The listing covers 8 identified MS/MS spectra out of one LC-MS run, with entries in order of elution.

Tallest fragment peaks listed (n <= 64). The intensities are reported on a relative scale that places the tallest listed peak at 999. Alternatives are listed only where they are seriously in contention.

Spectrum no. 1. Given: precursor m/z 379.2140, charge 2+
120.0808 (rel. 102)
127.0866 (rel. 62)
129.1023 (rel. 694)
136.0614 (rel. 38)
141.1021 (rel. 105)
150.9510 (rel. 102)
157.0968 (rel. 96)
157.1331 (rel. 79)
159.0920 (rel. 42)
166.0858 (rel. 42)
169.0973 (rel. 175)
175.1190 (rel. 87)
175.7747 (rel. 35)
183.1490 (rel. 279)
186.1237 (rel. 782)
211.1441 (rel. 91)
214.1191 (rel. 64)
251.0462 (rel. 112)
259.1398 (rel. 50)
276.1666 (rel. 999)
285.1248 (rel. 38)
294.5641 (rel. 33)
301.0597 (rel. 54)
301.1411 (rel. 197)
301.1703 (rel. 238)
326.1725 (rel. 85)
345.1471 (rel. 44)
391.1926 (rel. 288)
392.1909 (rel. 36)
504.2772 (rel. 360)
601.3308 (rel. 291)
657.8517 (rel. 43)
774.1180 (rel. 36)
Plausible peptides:
- GVPLDTR (prob. 99%)
Modifications: none; Precursor error: +0.6 ppm; Explained intensity: 62%; Bonds covered: 5 of 6; Cleavage: one end was not made by the enzyme
Ion assignments: 129.1023 is a2 | 157.0968 is b2 | 175.1190 is y1 | 183.1490 is internal-PL-CO | 211.1441 is internal-PL | 259.1398 is y2-NH3 | 276.1666 is y2 | 301.1703 is y5²⁺ | 326.1725 is internal-PLD | 391.1926 is y3 | 504.2772 is y4 | 601.3308 is y5

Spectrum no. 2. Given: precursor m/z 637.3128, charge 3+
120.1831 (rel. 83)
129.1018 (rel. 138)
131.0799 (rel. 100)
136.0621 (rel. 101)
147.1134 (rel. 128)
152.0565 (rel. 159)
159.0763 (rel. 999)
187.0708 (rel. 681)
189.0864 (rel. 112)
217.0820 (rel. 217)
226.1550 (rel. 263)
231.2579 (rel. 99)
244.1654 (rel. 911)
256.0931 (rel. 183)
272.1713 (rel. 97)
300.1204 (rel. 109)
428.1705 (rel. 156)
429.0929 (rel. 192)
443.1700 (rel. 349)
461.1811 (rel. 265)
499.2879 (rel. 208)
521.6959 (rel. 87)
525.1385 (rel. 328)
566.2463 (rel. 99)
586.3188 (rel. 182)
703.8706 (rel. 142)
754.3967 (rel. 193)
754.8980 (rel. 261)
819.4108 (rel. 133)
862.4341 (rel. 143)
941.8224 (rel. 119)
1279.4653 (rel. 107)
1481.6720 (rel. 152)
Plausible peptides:
- DASETARPINGPDSPGTPK (prob. 90%)
Modifications: none; Precursor error: -0.6 ppm; Explained intensity: 65%; Bonds covered: 7 of 18; Cleavage: one end was not made by the enzyme
Ion assignments: 129.1018 is y1-H2O | 147.1134 is y1 | 159.0763 is a2 | 187.0708 is b2 | 189.0864 is internal-SE-CO | 217.0820 is internal-SE | 226.1550 is y2-H2O | 244.1654 is y2 | 256.0931 is b3-H2O | 300.1204 is internal-PDS | 499.2879 is y5 | 586.3188 is y6 | 703.8706 is y14²⁺ | 754.3967 is y15²⁺ | 754.8980 is y15²⁺+i | 862.4341 is y17²⁺

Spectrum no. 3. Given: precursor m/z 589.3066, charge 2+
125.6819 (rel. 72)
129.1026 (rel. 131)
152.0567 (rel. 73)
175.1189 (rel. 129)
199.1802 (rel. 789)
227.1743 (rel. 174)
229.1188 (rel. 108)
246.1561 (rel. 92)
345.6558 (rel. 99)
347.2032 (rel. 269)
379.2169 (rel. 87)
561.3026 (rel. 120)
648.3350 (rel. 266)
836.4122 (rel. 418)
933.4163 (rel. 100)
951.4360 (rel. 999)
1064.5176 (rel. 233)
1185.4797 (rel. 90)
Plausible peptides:
- ILDSTSVDTAR (prob. 99%)
Modifications: none; Precursor error: +0.0 ppm; Explained intensity: 87%; Bonds covered: 8 of 10; Cleavage: one end was not made by the enzyme
Ion assignments: 175.1189 is y1 | 199.1802 is a2 | 227.1743 is b2 | 229.1188 is internal-LD | 246.1561 is y2 | 347.2032 is y3 | 561.3026 is y5 | 648.3350 is y6 | 836.4122 is y8 | 933.4163 is y9-H2O | 951.4360 is y9 | 1064.5176 is y10

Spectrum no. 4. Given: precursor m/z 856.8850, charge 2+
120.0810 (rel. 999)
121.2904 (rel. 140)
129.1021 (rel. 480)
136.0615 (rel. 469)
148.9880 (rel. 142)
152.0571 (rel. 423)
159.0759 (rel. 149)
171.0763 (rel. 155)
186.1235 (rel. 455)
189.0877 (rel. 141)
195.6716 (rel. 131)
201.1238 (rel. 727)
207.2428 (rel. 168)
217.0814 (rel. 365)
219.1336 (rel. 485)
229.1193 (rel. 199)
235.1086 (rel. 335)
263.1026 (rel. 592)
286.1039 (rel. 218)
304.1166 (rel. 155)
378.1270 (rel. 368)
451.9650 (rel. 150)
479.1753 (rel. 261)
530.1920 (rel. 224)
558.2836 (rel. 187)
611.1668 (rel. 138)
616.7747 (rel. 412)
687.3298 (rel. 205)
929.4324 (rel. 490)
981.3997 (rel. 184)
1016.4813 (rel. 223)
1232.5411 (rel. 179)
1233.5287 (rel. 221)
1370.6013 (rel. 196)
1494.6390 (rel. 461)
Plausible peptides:
- IGKGSDEGNASTDFDIS (prob. 90%)
Modifications: none; Precursor error: +1.0 ppm; Explained intensity: 70%; Bonds covered: 5 of 16; Cleavage: one end was not made by the enzyme
Ion assignments: 120.0810 is imm(F) | 159.0759 is internal-AS | 171.0763 is internal-ST-H2O | 186.1235 is internal-GK | 189.0877 is internal-ST | 201.1238 is y2-H2O | 217.0814 is internal-TD | 219.1336 is y2 | 229.1193 is internal-DI | 235.1086 is internal-DF-CO | 263.1026 is internal-DF | 286.1039 is internal-STD-H2O | 304.1166 is internal-STD | 378.1270 is internal-DFD | 479.1753 is internal-TDFD | 558.2836 is b6 | 616.7747 is b13²⁺ | 687.3298 is b7 | 929.4324 is b10 | 1232.5411 is b13 | 1494.6390 is b15

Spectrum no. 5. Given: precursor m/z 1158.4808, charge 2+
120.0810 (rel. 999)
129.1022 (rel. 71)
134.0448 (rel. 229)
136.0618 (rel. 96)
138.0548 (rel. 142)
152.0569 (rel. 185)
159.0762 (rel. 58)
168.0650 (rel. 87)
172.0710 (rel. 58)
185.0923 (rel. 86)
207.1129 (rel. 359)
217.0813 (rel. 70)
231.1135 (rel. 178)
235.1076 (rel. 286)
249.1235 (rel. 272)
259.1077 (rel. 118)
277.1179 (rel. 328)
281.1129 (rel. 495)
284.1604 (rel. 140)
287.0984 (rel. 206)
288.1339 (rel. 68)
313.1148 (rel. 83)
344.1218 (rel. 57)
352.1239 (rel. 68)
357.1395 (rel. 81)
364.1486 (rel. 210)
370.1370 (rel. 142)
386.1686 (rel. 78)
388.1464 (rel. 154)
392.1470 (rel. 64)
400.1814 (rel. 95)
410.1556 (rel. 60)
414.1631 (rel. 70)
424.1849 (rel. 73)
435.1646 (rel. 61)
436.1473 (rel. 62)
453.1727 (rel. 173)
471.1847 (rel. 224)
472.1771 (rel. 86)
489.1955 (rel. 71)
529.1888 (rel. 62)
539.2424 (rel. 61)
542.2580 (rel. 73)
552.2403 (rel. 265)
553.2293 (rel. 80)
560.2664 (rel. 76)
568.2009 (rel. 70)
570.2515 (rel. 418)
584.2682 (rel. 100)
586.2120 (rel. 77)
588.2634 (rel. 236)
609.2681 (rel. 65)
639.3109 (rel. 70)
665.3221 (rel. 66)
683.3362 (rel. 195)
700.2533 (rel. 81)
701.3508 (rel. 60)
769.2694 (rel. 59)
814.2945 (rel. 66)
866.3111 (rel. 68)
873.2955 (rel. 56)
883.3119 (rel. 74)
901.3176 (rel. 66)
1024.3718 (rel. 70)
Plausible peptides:
- GGGDTTVIGGPSGDDGGNSASFEFD (prob. 90%)
Modifications: none; Precursor error: +0.4 ppm; Explained intensity: 64%; Bonds covered: 9 of 24; Cleavage: one end was not made by the enzyme
Ion assignments: 120.0810 is imm(F) | 134.0448 is y1 | 159.0762 is internal-SA | 172.0710 is b3 | 185.0923 is internal-PS | 207.1129 is internal-SF-CO | 217.0813 is internal-DT | 235.1076 is internal-SF | 249.1235 is internal-FE-CO | 259.1077 is internal-FE-H2O | 277.1179 is internal-FE | 281.1129 is y2 | 287.0984 is b4 | 344.1218 is internal-DGGN | 357.1395 is internal-PSGD | 364.1486 is internal-SFE | 370.1370 is b5-H2O | 388.1464 is b5 | 392.1470 is y3-H2O | 410.1556 is y3 | 424.1849 is internal-FEF | 471.1847 is b6-H2O | 489.1955 is b6 | 529.1888 is internal-PSGDDG | 560.2664 is a7 | 570.2515 is b7-H2O | 588.2634 is b7 | 683.3362 is b8-H2O | 701.3508 is b8

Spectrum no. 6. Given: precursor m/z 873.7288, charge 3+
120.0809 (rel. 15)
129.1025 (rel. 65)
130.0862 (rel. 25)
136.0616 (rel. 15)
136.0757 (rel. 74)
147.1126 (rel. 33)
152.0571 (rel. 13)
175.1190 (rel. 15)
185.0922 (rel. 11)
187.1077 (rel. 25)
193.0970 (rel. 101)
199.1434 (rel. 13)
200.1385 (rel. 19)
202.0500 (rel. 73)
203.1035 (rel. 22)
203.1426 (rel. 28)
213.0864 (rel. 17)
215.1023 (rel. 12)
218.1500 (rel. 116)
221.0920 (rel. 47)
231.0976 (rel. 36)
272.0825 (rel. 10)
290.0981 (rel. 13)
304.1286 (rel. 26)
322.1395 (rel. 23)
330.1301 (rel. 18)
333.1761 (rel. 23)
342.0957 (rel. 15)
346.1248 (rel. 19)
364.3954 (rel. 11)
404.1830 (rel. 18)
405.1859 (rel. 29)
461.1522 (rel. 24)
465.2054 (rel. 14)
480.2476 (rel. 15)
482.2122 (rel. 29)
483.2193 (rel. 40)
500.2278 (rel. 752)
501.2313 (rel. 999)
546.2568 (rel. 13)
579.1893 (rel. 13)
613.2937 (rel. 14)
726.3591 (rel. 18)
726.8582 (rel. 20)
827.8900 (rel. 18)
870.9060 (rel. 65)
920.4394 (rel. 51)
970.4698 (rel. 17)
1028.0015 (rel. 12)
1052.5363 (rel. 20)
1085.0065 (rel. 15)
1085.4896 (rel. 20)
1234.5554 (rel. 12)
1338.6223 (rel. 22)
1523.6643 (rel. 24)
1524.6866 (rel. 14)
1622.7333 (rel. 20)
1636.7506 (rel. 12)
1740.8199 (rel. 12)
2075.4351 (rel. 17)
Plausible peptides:
- GYTEDDVVSSDLNGDERSSIFDAK (prob. 99%)
Modifications: none; Precursor error: +1.0 ppm; Explained intensity: 27%; Bonds covered: 12 of 23; Cleavage: one end was not made by the enzyme
Ion assignments: 120.0809 is imm(F) | 129.1025 is y1-H2O | 130.0862 is y1-NH3 | 136.0757 is imm(Y) | 147.1126 is y1 | 193.0970 is a2 | 200.1385 is y2-H2O | 218.1500 is y2 | 221.0920 is b2 | 290.0981 is internal-SSD | 304.1286 is b3-H2O | 322.1395 is b3 | 330.1301 is internal-DDV | 333.1761 is y3 | 346.1248 is internal-TED | 461.1522 is internal-TEDD | 480.2476 is y4 | 726.3591 is y13²⁺ | 726.8582 is y13²⁺+i | 870.9060 is y16²⁺ | 920.4394 is y17²⁺ | 1052.5363 is y9 | 1085.0065 is y20²⁺ | 1338.6223 is y12 | 1636.7506 is y15-NH3

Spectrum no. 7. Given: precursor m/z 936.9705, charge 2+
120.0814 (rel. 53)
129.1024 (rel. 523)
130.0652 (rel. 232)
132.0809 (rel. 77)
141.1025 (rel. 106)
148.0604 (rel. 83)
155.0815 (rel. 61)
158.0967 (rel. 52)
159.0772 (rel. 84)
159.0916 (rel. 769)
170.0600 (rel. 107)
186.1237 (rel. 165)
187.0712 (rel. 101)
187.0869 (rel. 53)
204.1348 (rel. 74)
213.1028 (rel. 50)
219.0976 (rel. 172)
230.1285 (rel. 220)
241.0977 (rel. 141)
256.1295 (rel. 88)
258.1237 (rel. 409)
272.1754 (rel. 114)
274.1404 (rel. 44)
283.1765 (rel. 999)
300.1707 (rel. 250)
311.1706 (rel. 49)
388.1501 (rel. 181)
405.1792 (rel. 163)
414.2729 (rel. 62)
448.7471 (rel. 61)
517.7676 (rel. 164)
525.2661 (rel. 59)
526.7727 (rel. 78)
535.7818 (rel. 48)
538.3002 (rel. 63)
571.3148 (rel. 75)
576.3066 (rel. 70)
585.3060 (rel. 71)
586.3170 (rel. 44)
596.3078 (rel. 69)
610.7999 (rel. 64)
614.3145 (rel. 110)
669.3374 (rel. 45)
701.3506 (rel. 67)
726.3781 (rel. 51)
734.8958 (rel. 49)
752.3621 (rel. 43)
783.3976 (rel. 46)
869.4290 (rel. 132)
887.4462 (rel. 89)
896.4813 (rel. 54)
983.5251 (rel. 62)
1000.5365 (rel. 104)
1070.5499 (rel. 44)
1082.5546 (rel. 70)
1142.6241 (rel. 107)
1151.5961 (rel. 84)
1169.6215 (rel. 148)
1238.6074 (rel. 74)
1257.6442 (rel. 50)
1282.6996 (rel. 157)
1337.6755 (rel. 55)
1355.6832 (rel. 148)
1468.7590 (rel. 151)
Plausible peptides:
- GEPGKPGTSTGLSSVIWAE (prob. 90%)
Modifications: none; Precursor error: -0.0 ppm; Explained intensity: 39%; Bonds covered: 6 of 18; Cleavage: one end was not made by the enzyme
Ion assignments: 148.0604 is y1 | 159.0772 is a2 | 159.0916 is imm(W) | 187.0712 is b2 | 219.0976 is y2 | 256.1295 is a3 | 274.1404 is internal-SSV | 283.1765 is internal-PGK | 405.1792 is y3 | 538.3002 is internal-PGKPGT | 669.3374 is b15-H2O²⁺ | 726.3781 is b16-NH3²⁺ | 734.8958 is b16²⁺ | 1082.5546 is b12 | 1238.6074 is b14-H2O | 1337.6755 is b15-H2O | 1355.6832 is b15 | 1468.7590 is b16

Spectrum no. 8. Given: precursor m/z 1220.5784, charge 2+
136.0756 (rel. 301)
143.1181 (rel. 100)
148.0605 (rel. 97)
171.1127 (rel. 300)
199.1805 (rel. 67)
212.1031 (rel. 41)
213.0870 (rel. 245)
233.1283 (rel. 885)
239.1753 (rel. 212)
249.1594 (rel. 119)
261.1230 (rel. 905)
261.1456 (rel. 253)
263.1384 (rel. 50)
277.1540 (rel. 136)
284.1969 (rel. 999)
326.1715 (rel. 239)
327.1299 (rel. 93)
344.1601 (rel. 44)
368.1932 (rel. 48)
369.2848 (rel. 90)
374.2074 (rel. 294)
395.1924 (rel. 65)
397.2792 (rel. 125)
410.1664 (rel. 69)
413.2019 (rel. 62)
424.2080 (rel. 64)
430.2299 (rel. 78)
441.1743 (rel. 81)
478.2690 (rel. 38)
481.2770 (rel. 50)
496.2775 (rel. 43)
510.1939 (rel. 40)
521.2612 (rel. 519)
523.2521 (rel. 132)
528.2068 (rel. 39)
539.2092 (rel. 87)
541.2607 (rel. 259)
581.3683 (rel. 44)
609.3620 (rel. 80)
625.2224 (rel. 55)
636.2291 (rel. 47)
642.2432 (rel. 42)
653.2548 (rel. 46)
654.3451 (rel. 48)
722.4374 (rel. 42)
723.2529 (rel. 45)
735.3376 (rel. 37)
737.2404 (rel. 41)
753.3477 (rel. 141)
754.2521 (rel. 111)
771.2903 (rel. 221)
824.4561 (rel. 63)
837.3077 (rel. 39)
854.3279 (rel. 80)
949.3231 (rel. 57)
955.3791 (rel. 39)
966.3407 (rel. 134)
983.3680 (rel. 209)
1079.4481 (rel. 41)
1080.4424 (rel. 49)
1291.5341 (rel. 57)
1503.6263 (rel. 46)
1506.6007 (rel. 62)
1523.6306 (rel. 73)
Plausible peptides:
- GLLIPDLSQPDPNDNSNEPYLE (prob. 99%)
Modifications: none; Precursor error: -0.8 ppm; Explained intensity: 48%; Bonds covered: 12 of 21; Cleavage: one end was not made by the enzyme
Ion assignments: 136.0756 is imm(Y) | 143.1181 is a2 | 148.0605 is y1 | 171.1127 is b2 | 261.1456 is y2 | 284.1969 is b3 | 326.1715 is internal-IPD | 327.1299 is internal-DPN | 369.2848 is a4 | 374.2074 is internal-PYL | 397.2792 is b4 | 413.2019 is internal-PDLS | 424.2080 is y3 | 441.1743 is internal-PNDN | 521.2612 is y4 | 528.2068 is internal-PNDNS | 539.2092 is internal-PDPND | 541.2607 is internal-PDLSQ | 581.3683 is a6 | 609.3620 is b6 | 642.2432 is internal-PNDNSN | 653.2548 is internal-PDPNDN | 722.4374 is b7 | 1080.4424 is y9 | 1291.5341 is y11 | 1503.6263 is y13

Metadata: Recorded for this sample: strain: CEA10; material: resting conidia. The digest was prepared with trypsin. Source instrument: Q Exactive.